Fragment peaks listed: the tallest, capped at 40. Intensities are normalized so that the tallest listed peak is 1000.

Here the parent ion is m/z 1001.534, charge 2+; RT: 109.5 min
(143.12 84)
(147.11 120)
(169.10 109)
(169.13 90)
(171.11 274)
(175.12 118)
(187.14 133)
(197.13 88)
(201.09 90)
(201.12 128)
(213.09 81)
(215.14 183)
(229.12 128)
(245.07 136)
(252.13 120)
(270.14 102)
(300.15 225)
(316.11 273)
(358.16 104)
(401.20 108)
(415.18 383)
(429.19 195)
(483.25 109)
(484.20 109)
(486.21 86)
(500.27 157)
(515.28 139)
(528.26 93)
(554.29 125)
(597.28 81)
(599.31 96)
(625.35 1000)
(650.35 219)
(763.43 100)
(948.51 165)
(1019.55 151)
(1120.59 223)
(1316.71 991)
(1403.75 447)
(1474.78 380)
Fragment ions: 147.11 -> y1 +K, 650.35 -> y5, 763.43 -> y6 +I, 948.51 -> y8 +NA, 1019.55 -> y9 +A, 1120.59 -> y10 +T, 1316.71 -> y12 +PV, 1403.75 -> y13 +S, 1474.78 -> y14 +A, 171.11 -> b2 +VA, 300.15 -> b3 +E, 415.18 -> b4 +D, 528.26 -> b5 +I, 599.31 -> b6 +A, 143.12 -> a2, 500.27 -> a5, 169.13 -> int. PV-CO, 197.13 -> int. PV, 201.09 -> int. AE, 201.12 -> int. VT, 229.12 -> int. DI, 245.07 -> int. ED, 316.11 -> int. AED, 358.16 -> int. EDI, 429.19 -> int. AEDI, 554.29 -> int. PVTANA
Ranked matches:
* VAEDIASPVTANAIQ[+0.9840]QFVK (prob. 50%)
* VAEDIASPVTANAIQQ[+0.9840]FVK (prob. 40%)

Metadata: The peptides result from digestion with trypsin. Setup: Q Exactive Plus, HCD.